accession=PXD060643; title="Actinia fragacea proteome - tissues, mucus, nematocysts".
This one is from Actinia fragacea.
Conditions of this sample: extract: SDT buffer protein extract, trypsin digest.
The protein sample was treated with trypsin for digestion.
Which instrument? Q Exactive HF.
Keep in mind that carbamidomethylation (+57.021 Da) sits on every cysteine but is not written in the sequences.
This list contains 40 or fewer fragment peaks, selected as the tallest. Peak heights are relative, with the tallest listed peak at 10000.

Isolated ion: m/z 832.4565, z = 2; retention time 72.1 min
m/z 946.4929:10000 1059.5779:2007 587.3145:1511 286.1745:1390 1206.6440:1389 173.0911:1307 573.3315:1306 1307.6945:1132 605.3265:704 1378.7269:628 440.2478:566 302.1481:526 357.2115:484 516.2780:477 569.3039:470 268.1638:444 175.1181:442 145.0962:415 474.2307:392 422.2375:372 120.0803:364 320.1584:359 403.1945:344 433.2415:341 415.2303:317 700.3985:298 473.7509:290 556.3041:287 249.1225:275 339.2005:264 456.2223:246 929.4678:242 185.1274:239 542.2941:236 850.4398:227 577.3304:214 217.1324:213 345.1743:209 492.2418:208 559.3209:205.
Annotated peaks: [(120.0803, "Imm-F"), (145.0962, "a2"), (173.0911, "b2"), (175.1181, "y1"), (185.1274, "AL internal"), (249.1225, "TF internal"), (268.1638, "b3-H2O"), (286.1745, "b3"), (302.1481, "ATF-H2O internal"), (320.1584, "ATF internal"), (339.2005, "b4-H2O"), (357.2115, "b4"), (433.2415, "LATF internal"), (440.2478, "b5-H2O"), (473.7509, "y8 2+"), (556.3041, "y5-NH3"), (573.3315, "y5"), (577.3304, "a6"), (587.3145, "b6-H2O"), (605.3265, "b6"), (700.3985, "b7-H2O"), (929.4678, "y8-NH3"), (946.4929, "y8"), (1059.5779, "y9"), (1206.6440, "y10"), (1307.6945, "y11"), (1378.7269, "y12")]
Potential peptides:
1) TALATFIPFEPTSIR (confident)
Mods: none
Elemental formula: C78H122N18O22
Bonds covered: 8 of 14
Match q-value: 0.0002
Protein match: Heterogeneous nuclear ribonucleoprotein A1-like (LOC116292888, A0A6P8HM69)
Location: 453-467
Order not fixed by the main ion series: T1-A2, P8-E10, P11-I14